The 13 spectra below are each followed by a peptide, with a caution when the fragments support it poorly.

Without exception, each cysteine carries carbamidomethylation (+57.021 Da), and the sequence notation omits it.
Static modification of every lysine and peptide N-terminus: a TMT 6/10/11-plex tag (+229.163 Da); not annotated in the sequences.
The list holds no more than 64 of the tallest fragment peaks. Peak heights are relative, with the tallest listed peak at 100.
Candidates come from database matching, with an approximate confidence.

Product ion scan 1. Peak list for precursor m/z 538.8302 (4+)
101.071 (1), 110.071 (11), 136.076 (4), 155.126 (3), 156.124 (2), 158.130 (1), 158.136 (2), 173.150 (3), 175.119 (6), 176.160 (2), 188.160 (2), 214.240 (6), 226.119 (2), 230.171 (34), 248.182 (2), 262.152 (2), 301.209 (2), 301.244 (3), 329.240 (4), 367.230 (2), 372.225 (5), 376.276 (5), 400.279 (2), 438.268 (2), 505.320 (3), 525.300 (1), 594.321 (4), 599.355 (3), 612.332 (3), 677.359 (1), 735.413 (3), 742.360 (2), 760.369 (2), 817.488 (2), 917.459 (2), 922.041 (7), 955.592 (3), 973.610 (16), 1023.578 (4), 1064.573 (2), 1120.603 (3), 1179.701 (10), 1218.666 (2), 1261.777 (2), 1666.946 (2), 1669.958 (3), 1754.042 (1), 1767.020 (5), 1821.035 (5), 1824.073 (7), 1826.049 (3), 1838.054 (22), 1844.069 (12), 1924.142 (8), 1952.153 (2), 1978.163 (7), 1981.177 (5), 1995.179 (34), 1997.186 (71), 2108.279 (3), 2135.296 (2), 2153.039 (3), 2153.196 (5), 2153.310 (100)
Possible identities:
- VAKTDSKTEEK	fairly high, 90%
Peak identities:
230.171  cleaved tag
301.244  a1
329.240  b1
376.276  y1
400.279  b2
505.320  y2
735.413  y4
955.592  b5-H2O
973.610  b5
1179.701  y6
1824.073  y10

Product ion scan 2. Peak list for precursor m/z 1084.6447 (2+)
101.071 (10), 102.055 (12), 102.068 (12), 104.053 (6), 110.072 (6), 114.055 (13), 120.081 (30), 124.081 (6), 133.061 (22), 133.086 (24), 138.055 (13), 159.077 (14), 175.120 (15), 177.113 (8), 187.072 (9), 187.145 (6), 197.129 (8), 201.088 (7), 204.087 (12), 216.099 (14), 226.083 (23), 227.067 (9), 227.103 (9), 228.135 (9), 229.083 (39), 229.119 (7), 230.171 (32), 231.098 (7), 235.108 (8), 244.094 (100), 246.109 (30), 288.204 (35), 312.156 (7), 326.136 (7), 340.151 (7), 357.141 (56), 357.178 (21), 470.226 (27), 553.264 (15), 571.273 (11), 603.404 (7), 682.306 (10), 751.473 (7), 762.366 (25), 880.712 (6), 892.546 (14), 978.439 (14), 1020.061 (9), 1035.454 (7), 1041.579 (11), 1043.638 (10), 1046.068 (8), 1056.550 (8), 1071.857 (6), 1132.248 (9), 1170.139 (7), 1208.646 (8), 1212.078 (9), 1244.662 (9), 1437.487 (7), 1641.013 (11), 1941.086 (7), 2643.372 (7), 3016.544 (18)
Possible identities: no peptide assigned

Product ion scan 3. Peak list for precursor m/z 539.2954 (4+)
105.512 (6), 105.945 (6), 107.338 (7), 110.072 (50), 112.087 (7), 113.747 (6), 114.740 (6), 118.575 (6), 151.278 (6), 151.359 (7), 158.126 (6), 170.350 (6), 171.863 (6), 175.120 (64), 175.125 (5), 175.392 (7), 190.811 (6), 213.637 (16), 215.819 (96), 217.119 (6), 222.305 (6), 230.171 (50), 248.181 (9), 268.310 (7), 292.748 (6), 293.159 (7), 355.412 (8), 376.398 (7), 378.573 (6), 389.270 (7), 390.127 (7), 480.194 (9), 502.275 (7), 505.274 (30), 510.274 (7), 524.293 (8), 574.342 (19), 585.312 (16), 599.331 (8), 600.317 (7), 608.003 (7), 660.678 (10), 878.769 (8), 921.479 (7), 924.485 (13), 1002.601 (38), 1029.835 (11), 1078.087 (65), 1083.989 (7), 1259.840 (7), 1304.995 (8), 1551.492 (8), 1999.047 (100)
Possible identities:
- QEASKPPRGCPQANR	low, 55%
Peak identities:
112.087  Imm-R-NH3
175.120  y1
230.171  cleaved tag
293.159  y5++
585.312  y5
1002.601  b5

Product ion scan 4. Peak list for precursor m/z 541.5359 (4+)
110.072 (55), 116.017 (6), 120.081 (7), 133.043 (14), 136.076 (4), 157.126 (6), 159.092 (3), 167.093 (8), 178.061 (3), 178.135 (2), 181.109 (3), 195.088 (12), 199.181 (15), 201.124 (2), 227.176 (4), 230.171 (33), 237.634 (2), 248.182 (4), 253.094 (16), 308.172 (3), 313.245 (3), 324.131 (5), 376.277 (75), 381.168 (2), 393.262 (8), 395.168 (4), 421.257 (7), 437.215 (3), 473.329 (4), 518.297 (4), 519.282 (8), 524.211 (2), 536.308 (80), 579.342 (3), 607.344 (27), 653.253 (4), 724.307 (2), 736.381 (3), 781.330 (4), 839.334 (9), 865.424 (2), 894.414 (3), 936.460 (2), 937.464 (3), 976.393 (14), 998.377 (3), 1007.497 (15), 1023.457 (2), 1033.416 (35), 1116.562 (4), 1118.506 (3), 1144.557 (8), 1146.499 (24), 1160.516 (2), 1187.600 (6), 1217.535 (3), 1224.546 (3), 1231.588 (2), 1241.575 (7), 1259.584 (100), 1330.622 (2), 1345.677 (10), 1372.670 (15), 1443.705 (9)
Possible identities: no confident match

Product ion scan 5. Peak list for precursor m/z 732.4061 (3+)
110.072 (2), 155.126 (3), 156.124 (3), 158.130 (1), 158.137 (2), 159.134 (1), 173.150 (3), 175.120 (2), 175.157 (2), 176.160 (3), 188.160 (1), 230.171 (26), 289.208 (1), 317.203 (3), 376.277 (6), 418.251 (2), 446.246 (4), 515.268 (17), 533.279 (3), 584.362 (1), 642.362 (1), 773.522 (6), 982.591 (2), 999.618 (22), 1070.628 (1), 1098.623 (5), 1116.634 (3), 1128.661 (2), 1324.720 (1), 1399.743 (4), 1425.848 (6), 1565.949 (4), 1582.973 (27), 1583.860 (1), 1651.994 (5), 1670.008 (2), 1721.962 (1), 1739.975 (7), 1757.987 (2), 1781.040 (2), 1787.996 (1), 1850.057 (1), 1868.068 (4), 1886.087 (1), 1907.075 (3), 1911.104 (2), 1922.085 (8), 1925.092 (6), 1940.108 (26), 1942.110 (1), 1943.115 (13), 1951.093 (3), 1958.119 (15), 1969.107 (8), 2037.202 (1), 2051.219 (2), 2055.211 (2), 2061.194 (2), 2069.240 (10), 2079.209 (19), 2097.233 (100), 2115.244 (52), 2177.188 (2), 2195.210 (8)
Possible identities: unassigned

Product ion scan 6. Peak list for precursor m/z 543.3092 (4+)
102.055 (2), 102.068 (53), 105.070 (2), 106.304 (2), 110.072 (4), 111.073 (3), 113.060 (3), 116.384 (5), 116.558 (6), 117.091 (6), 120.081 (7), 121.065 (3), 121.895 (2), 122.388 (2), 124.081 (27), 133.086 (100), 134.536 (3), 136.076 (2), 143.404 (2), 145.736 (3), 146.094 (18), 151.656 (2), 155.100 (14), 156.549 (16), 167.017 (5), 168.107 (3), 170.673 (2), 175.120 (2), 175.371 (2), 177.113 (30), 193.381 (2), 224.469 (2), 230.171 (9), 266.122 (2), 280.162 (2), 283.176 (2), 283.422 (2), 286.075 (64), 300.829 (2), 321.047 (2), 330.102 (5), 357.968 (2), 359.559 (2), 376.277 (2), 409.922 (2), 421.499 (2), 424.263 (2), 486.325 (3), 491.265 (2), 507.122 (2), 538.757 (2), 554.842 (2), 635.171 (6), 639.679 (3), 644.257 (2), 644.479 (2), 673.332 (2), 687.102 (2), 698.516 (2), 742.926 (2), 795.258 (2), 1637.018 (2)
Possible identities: unknown

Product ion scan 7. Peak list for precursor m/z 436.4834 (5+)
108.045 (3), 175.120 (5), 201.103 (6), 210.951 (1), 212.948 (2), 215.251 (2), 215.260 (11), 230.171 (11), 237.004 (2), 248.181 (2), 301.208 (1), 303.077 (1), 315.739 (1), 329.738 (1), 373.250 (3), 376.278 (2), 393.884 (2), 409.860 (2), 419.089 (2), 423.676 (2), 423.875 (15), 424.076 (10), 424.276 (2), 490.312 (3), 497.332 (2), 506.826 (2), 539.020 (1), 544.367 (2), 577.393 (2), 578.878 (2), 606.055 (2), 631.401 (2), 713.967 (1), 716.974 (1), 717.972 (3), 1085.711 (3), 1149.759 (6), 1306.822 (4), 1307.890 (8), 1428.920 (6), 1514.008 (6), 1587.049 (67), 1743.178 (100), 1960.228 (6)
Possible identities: no reliable match

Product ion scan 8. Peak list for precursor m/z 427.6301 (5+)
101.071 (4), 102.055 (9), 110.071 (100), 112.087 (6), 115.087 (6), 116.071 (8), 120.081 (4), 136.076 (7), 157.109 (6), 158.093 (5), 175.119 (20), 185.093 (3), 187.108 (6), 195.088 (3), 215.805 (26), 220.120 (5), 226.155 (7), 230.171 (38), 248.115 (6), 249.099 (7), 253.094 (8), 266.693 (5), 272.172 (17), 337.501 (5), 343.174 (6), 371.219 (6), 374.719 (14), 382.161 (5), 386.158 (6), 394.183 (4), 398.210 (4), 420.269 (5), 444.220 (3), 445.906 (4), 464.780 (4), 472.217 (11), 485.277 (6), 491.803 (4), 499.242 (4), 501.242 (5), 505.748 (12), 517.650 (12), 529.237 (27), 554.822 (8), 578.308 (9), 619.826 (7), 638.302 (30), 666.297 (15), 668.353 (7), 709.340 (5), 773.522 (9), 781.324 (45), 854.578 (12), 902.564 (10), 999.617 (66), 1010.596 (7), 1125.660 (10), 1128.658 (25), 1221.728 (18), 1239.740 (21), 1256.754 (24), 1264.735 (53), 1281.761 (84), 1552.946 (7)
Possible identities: none found

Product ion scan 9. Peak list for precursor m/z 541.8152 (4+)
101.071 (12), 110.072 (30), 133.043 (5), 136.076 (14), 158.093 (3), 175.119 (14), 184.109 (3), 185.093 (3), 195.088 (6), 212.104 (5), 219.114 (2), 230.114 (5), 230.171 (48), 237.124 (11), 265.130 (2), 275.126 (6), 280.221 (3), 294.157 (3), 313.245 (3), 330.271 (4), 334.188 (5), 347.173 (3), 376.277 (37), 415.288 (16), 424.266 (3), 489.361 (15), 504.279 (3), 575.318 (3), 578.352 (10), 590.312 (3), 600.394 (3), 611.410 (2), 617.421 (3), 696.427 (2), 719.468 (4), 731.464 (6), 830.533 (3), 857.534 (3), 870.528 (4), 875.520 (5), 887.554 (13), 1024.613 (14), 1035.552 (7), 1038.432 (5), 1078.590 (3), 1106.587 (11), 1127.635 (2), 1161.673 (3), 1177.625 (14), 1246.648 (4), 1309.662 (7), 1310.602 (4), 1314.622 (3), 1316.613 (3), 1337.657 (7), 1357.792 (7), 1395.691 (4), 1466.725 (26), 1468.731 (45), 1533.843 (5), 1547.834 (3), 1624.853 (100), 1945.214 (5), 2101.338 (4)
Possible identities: not identified

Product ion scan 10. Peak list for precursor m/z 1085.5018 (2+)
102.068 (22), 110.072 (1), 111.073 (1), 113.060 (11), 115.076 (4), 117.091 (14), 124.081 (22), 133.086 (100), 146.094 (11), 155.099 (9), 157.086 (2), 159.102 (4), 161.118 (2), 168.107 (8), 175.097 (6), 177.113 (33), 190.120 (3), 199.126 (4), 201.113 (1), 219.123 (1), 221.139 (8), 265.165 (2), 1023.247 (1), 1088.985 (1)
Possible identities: no reliable match

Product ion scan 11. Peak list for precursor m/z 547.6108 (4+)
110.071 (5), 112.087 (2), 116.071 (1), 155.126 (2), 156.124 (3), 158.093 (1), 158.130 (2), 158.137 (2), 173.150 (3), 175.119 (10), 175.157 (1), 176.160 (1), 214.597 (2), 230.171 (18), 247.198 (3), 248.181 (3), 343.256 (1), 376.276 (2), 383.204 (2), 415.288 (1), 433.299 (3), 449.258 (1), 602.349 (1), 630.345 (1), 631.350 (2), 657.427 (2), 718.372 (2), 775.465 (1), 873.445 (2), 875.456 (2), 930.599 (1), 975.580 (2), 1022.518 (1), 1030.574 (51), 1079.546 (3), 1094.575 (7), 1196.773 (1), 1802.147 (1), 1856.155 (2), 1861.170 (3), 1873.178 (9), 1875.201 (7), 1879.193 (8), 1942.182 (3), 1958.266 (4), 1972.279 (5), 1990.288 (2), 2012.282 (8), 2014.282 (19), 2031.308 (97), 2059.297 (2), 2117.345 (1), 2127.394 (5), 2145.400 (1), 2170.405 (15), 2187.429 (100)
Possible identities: unknown

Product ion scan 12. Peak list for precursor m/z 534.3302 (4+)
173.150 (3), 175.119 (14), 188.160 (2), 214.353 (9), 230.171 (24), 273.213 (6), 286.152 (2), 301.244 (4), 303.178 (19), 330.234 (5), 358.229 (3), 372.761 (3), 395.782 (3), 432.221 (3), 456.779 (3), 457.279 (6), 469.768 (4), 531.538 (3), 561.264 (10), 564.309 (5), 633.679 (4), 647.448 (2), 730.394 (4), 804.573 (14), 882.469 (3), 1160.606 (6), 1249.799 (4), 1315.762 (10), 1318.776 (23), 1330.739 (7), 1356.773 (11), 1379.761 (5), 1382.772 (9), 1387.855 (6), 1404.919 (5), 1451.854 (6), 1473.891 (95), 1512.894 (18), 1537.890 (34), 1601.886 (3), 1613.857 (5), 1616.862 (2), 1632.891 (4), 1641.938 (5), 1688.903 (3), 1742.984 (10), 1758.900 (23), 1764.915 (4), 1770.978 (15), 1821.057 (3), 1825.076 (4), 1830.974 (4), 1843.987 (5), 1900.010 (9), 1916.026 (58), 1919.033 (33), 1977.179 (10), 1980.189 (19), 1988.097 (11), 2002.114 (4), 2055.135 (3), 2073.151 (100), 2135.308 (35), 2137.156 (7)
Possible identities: unassigned

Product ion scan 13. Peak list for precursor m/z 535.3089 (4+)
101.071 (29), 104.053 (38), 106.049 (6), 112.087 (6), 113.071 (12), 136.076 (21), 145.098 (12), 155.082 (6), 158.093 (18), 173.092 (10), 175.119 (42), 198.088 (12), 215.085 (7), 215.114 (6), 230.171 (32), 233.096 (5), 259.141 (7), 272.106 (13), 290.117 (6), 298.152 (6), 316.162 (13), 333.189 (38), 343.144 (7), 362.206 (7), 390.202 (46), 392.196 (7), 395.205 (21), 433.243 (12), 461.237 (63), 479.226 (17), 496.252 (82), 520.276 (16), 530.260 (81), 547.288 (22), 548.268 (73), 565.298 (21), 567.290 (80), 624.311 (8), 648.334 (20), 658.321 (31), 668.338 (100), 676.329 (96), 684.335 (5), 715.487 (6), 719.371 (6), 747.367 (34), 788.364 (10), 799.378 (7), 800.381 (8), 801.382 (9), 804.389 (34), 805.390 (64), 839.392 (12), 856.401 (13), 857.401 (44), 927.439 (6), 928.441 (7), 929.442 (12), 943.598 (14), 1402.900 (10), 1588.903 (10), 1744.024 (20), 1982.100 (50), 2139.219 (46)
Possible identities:
- KQIDQKEADYGR	low, 50%
Peak identities:
101.071  Imm-Q
112.087  Imm-R-NH3
136.076  Imm-Y
158.093  y1-NH3
175.119  y1
215.114  y2-NH3
230.171  cleaved tag
395.205  y3
715.487  b2
943.598  b4
1744.024  b9

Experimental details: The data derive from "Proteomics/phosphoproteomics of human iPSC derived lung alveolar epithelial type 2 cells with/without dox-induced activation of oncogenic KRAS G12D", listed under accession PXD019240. Species sampled: Homo sapiens. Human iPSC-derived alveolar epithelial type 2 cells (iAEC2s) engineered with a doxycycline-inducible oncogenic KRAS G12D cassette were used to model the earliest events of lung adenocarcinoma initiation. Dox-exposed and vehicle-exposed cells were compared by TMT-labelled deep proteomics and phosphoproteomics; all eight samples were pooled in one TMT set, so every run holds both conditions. Digested with trypsin. Recorded on Q Exactive HF-X. Fragment peaks have been charge-reduced to 1+ wherever their charge could be determined.